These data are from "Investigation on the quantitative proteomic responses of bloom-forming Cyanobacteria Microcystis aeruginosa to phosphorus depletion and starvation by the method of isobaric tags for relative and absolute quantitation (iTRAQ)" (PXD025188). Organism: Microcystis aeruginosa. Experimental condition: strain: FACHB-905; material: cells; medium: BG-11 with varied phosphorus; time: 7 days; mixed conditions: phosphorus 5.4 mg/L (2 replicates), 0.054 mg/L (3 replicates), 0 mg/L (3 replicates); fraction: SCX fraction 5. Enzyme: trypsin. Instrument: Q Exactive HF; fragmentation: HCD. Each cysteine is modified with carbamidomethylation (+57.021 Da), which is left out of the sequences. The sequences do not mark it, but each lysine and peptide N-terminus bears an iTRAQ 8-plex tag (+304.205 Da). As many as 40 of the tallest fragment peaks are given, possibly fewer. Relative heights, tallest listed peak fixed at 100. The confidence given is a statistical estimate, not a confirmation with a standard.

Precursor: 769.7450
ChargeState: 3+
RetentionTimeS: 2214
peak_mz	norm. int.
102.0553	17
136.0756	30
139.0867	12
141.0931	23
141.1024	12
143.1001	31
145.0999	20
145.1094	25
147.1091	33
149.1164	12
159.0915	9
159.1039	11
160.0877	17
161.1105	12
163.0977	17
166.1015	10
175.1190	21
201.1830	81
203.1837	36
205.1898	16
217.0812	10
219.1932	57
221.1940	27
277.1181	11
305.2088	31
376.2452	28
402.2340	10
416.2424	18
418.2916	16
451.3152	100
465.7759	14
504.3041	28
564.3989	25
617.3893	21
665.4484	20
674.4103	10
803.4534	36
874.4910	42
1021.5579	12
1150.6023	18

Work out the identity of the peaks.
y1 +K 451.3152 | y2 +L 564.3989 | y3 +T 665.4484 | b1 +A 376.2452 | b2 +Q 504.3041 | b3 +L 617.3893 | b4 +G 674.4103 | b5 +E 803.4534 | b6 +A 874.4910 | b7 +F 1021.5579 | b8 +E 1150.6023 | imm E 102.0553 | whole tag 305.2088

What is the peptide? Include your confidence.
AQLGEAFEFDTETLK
Match confidence: firm

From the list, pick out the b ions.
b1, b2, b3, b4, b5, b6, b7 and b8.

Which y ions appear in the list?
y1, y2 and y3.

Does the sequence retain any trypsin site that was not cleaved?
The peptide contains none.

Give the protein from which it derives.
Photosystem II CP47 reaction center protein (psbB, B0JLU7), residues 424 to 438.